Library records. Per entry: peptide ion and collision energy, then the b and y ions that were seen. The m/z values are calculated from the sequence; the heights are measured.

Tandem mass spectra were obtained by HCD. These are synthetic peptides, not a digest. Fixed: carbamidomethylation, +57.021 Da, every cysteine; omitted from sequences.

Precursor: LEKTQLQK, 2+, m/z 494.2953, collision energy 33
147.113	48	y1
243.134	33	b2
275.171	20	y2
300.671	1	b5²⁺
357.213	3	b6²⁺
371.229	8	b3
373.232	42	y6²⁺
388.255	27	y3
421.243	1	b7²⁺
437.753	18	y7²⁺
472.277	10	b4
516.314	17	y4
600.335	28	b5
617.362	97	y5
713.419	13	b6
745.457	100	y6
841.478	5	b7
874.499	39	y7

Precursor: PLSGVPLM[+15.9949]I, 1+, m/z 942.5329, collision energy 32
211.144	37	b2
279.137	67	y2
298.176	12	b3
355.198	38	b4
392.221	12	y3
454.266	26	b5
489.274	100	y4
551.319	6	b6
588.343	3	y5
664.403	4	b7
811.438	2	b8

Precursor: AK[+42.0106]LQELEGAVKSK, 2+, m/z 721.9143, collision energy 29
147.113	8	y1
234.145	19	y2
242.150	100	b2
355.234	28	b3
362.240	19	y3
461.308	8	y4
483.293	5	b4
532.345	2	y5
544.801	2	y10²⁺
589.367	23	y6
601.343	24	y11²⁺
612.335	9	b5
686.396	16	y12²⁺
718.409	21	y7
725.419	5	b6
831.493	24	y8
854.462	5	b7
911.483	2	b8
960.536	38	y9
982.520	7	b9
1081.589	5	b10
1088.595	51	y10
1201.679	79	y11
1296.716	4	b12

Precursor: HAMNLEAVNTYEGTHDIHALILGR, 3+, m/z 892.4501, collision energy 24
175.119	5	y1
209.103	100	b2
232.140	8	y2
340.144	16	b3
345.224	11	y3
433.713	2	b8²⁺
454.187	9	b4
458.309	7	y4
541.258	4	b10²⁺
567.271	18	b5
571.393	8	y5
572.833	9	y10²⁺
623.357	2	y11²⁺
642.430	13	y6
651.867	21	y12²⁺
696.313	13	b6
716.389	11	y13²⁺
767.350	13	b7
779.489	20	y7
797.920	7	y14²⁺
834.875	9	b15²⁺
848.444	8	y15²⁺
866.419	15	b8
905.466	29	y16²⁺
948.931	14	b17²⁺
955.000	12	y17²⁺
980.462	5	b9
990.518	20	y18²⁺
1007.600	12	y9
1017.460	9	b18²⁺
1052.979	5	b19²⁺
1055.040	30	y19²⁺
1081.510	3	b10
1109.521	9	b20²⁺
1111.582	16	y20²⁺
1144.659	5	y10
1168.603	31	y21²⁺
1222.605	4	b22²⁺
1234.124	94	y22²⁺
1244.573	3	b11
1269.642	26	y23²⁺
1302.728	9	y12
1373.615	7	b12
1431.770	4	y13
1531.685	3	b14
1594.834	3	y14

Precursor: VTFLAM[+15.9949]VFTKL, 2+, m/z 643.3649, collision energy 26
132.102	27	y1
201.123	69	b2
260.197	32	y2
348.192	34	b3
361.245	16	y3
461.276	22	b4
508.313	23	y4
543.307	59	y9²⁺
754.417	32	y6
825.454	87	y7
938.538	64	y8
1085.606	100	y9
1186.654	24	y10

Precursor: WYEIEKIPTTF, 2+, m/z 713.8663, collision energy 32
166.086	100	y1
267.134	67	y2
350.150	30	b2
465.234	88	y4
479.193	35	b3
578.318	25	y5
706.413	14	y6
835.456	20	y7
948.540	18	y8
962.498	22	b7
1059.551	9	b8
1077.583	25	y9
1160.599	11	b9
1240.646	10	y10